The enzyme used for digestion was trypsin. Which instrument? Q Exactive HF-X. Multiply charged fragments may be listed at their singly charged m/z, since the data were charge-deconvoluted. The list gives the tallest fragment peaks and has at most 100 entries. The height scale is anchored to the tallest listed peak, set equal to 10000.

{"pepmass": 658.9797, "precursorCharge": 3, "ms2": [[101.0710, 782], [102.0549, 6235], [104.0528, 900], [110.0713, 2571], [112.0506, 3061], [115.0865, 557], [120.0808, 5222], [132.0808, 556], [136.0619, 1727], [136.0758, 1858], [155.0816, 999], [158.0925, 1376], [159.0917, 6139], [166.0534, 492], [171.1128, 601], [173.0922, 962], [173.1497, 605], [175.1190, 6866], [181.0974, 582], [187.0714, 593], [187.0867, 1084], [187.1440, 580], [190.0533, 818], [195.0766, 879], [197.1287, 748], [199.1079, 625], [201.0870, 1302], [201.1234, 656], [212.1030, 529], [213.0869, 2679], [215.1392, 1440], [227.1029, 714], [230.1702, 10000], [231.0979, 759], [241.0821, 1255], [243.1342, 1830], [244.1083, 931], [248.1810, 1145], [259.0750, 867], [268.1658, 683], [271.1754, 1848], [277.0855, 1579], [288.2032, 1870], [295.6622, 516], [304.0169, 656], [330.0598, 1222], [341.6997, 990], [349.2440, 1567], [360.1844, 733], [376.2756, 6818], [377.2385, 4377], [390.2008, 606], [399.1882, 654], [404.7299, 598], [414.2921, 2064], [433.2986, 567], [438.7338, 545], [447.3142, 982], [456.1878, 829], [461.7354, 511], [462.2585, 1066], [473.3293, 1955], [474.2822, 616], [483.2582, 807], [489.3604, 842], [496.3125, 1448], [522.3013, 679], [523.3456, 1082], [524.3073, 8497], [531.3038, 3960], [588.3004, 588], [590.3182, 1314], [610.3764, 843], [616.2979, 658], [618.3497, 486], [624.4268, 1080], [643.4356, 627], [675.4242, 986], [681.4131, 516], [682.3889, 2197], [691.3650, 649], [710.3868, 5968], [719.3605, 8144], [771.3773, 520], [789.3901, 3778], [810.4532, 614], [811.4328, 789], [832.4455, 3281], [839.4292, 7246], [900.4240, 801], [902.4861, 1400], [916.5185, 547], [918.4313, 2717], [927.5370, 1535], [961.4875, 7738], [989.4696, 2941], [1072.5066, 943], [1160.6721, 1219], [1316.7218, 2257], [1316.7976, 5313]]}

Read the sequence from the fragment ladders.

Precursor neutral mass is 1973.917 Da (m/z 658.9797, charge state 3+).

Series: y; read from: C-terminus; start: water plus a proton (19.018):
y1 175.1190: +156.1012 = R
y2 288.2032: +113.0842 = L/I
y3 474.2822: +186.0790 = W
y4 531.3038: +57.0216 = G
y6 789.3901: +258.0863 = a gap consistent with E + E
y7 918.4313: +129.0412 = E
y8 989.4696: +71.0383 = A
Last y ion to MH+: 985.45 = a stretch of undetermined residues

b series, read from the N-terminus, beginning at a proton (1.007):
b1 377.2385: +376.2312 = F with the terminal +229.16
b2 524.3073: +147.0688 = F
b3 710.3868: +186.0795 = W
b4 839.4292: +129.0424 = E

Across the two ladders, b 839.4292 to the complement of y 989.4696: 147.03 = M(+15.99)

Putting the steps together: [TMT6plex]-FFWEM[Oxidation]AE[258.0863]GWLR. This is not a full sequence. L is written for L/I.

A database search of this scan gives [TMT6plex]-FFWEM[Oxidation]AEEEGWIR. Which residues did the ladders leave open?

- EE: calculated 258.085, observed 258.0863
Peptide mass: 1973.918 Da (calculated).

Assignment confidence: 0.99
Peak assignments: 175.1190 y1+, 288.2032 y2+, 474.2822 y3+, 531.3038 y4+, 789.3901 y6+, 918.4313 y7+, 989.4696 y8+, 377.2385 b1+, 524.3073 b2+, 710.3868 b3+, 839.4292 b4+, 158.0925 y1-NH3+, 271.1754 y2-NH3+, 771.3773 y6-H2O+, 900.4240 y7-H2O+, 1072.5066 y9-CH4SO+, 349.2440 a1+, 496.3125 a2+, 682.3889 a3+, 811.4328 a4+, 102.0549 Imm-E, 104.0528 Imm-M, 120.0808 Imm-F, 159.0917 Imm-W, 230.1702 tag ion